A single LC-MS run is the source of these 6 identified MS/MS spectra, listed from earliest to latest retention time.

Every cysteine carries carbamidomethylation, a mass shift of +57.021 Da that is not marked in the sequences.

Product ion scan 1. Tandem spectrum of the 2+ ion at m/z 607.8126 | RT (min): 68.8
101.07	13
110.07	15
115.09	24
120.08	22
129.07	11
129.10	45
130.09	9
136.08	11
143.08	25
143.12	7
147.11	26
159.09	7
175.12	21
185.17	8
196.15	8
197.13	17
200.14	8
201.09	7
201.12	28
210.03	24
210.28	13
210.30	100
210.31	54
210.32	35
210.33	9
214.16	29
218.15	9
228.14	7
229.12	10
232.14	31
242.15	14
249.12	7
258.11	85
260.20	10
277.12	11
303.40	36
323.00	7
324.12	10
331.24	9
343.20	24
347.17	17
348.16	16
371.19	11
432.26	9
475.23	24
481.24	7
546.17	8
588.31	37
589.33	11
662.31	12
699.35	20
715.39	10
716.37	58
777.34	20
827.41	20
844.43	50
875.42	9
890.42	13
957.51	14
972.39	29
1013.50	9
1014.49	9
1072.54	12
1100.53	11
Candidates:
1. AADLQQLQN[Deamidated]GR (0.99)
Elemental formula: C49H83N17O19
From protein: Enoyl-CoA delta isomerase 1, mitochondrial (Dmel\CG4598, Q9VL68)
Measured neutral mass: 1213.611 Da
Interpreted peaks: 258.11 (b3), 716.37 (y6), 844.43 (y7), 588.31 (y5), 232.14 (y2), 143.08 (b2), 115.09 (a2), 343.20 (a4), 475.23 (y4), 175.12 (y1), 699.35 (y6-17), 827.41 (y7-17), 347.17 (y3), 957.51 (y8), 101.07 (Imm-Q), 1072.54 (y9), 371.19 (b4), 481.24 (b5-18)

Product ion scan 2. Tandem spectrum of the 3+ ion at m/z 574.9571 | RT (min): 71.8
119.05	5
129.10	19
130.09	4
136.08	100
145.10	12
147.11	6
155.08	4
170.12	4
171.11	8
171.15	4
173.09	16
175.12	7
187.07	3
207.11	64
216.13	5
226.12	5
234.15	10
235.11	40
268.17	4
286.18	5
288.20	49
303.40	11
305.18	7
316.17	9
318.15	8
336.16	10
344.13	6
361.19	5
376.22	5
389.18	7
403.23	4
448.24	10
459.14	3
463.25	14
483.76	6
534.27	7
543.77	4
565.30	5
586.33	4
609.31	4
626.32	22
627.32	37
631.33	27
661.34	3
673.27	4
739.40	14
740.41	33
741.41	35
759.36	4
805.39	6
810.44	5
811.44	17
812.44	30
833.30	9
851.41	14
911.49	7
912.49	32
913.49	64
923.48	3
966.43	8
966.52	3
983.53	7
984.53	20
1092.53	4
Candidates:
1. LGENSKKN[Deamidated]GYPMDIR (0.95)
Elemental formula: C73H119N21O25S
From protein: Aconitate hydratase, mitochondrial (mAcon1, Q9VIE8)
Measured neutral mass: 1721.849 Da
Interpreted peaks: 136.08 (Imm-Y), 288.20 (y2), 740.41 (b7-17), 631.33 (y5), 851.41 (y7), 316.17 (y5^2+), 318.15 (int(GYP)), 171.11 (b2), 175.12 (y1), 534.27 (y4), 389.18 (y6-17^2+), 344.13 (int(PMD)), 805.39 (y14^2+), 403.23 (y3), 1092.53 (b10)

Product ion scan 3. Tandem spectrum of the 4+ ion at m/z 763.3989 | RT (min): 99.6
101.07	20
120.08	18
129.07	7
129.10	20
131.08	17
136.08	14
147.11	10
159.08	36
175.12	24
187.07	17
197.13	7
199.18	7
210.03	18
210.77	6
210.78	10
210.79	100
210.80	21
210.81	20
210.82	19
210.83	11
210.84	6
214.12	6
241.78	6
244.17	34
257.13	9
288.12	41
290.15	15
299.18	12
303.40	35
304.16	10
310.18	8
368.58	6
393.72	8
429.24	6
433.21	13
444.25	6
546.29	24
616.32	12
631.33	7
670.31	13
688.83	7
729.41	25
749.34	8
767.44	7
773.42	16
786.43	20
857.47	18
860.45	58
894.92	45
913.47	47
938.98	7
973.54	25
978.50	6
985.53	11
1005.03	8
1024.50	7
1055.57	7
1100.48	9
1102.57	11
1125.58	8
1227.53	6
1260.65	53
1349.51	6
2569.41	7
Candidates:
1. AARPYGIGAQQFFEKTEIQPDEKAEPK selected as M+2 (0.90)
Elemental formula: C137H210N36O43
From protein: ATP synthase subunit gamma, mitochondrial (ATPsyngamma, O01666)
Measured neutral mass: 3049.566 Da (M+2 peak)
Interpreted peaks: 1260.65 (b12), 913.47 (y8), 244.17 (y2), 729.41 (b7), 129.10 (y1-18), 786.43 (b8), 101.07 (Imm-Q), 857.47 (b9), 120.08 (Imm-F), 136.08 (Imm-Y), 670.31 (int(PDEKAE)), 616.32 (b6), 299.18 (b3), 985.53 (b10), 147.11 (y1), 257.13 (int(GAQ)), 393.72 (b8^2+), 938.98 (b17-18^2+), 1024.50 (y9-17), 429.24 (b9^2+), 444.25 (y4)

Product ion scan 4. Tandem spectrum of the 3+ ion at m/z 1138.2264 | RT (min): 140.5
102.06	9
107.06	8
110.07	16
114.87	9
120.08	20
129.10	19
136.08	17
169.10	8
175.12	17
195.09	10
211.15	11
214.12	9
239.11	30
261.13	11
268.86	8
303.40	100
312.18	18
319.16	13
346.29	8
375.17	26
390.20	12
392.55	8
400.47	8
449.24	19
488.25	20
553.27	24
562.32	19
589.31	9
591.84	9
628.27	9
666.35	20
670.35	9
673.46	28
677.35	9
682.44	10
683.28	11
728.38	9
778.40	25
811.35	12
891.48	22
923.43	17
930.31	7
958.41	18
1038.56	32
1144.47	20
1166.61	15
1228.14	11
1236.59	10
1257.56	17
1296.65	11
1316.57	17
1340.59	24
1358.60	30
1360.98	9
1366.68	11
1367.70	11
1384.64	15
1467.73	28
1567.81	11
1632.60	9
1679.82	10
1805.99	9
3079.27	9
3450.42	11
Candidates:
1. HTWEEQFGEITPYNLVTAEQFLTDLHHR selected as M+1 (0.98)
Elemental formula: C155H223N41O47
From protein: Sarcoplasmic calcium-binding protein, isoform C (CBP, M9PHB8)
Measured neutral mass: 3411.657 Da (M+1 peak)
Interpreted peaks: 1038.56 (y8), 239.11 (b2), 1358.60 (b11), 1467.73 (y12), 375.17 (int(PYN)), 778.40 (y6), 1340.59 (b11-18), 891.48 (y7), 488.25 (int(PYNL)), 120.08 (Imm-F), 1144.47 (b9), 562.32 (y4), 449.24 (y3), 312.18 (y2), 958.41 (b7), 175.12 (y1), 923.43 (b15^2+), 136.08 (Imm-Y), 1257.56 (b10), 110.07 (Imm-H), 1166.61 (y9), 811.35 (b6), 261.13 (int(PY)), 683.28 (b5), 1366.68 (y11), 102.06 (Imm-E), 677.35 (y5)

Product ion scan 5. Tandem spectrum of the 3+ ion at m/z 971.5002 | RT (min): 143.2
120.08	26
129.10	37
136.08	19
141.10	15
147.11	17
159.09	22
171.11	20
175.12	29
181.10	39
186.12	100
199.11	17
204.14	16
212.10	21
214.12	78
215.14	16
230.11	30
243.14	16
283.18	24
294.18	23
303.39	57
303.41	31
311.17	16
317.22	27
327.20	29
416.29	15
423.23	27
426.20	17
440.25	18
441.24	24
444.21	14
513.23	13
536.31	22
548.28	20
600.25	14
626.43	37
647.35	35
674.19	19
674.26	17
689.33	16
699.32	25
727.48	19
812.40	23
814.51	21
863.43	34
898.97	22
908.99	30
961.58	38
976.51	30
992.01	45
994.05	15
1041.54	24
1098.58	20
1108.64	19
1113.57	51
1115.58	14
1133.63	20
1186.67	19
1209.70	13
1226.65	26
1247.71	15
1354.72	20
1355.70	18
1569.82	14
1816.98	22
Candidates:
1. AGTVDSWIVWNLTNGALHITDVTNASR selected as M+1 (0.99)
Elemental formula: C128H199N37O41
From protein: glycerol kinase (Gk2, Q961K9)
Measured neutral mass: 2911.479 Da (M+1 peak)
Interpreted peaks: 1113.57 (y10), 992.01 (y18^2+), 647.35 (y6), 863.43 (y8), 976.51 (y9), 230.11 (b3), 175.12 (y1), 1226.65 (y11), 699.32 (b7-18), 1041.54 (y19^2+), 812.40 (b8-18), 159.09 (Imm-W), 898.97 (y17^2+), 212.10 (b3-18), 548.28 (y5), 1354.72 (y13), 426.20 (b5-18), 311.17 (b4-18), 444.21 (b5), 513.23 (b6-18)

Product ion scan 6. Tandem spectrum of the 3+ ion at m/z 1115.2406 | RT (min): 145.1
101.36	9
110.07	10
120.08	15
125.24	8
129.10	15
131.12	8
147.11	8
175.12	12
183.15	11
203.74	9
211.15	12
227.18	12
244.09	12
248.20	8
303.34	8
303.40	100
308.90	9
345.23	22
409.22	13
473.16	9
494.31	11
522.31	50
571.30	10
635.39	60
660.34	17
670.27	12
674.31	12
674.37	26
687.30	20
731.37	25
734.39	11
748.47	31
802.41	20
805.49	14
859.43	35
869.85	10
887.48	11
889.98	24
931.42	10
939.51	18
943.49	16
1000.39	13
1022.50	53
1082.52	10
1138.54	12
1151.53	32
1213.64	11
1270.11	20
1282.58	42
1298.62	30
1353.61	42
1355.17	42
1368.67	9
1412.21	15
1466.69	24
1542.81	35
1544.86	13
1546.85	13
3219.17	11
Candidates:
1. ILGTHIIGPGAGELINEAVLAMEYGAAAEDVAR + a sodium ion in place of a proton (+21.982 Da) (site open) (0.90)
From protein: Dihydrolipoyl dehydrogenase (Dld, Q9VVL7)
Measured neutral mass: 3342.700 Da
Interpreted peaks: 635.39 (b6), 1022.50 (y10), 522.31 (b5), 1353.61 (y13), 1355.17 (y27^2+), 1282.58 (y12), 859.43 (y9), 1151.53 (y11), 748.47 (b7), 1298.62 (y26^2+), 731.37 (y7), 889.98 (b18^2+), 1466.69 (y14), 345.23 (y3), 1270.11 (y25^2+), 802.41 (y8), 939.51 (b19^2+), 660.34 (y6), 805.49 (b8), 409.22 (int(LGTH)), 244.09 (int(NE)), 175.12 (y1), 227.18 (b2), 494.31 (a5), 110.07 (Imm-H)

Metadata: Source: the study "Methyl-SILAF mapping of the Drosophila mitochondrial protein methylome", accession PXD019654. This one is from Drosophila melanogaster. Digestion enzyme: trypsin. Precursors were fragmented using HCD.